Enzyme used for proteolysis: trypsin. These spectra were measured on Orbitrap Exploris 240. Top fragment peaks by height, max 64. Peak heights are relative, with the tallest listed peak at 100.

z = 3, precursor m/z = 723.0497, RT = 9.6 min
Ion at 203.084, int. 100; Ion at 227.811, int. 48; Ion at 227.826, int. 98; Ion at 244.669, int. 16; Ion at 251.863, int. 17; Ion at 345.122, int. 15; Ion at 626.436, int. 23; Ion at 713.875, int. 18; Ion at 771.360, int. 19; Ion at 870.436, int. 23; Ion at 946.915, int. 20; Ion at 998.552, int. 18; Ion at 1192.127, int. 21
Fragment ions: 626.44 is y5, 998.55 is y8 +NEE, 771.36 is b6, 870.44 is b7 +V
Potential peptides: {"RLNEEEVAEVNEEPKLIR": "60%", "other": "40%"}
Observed mass: 2166.127 Da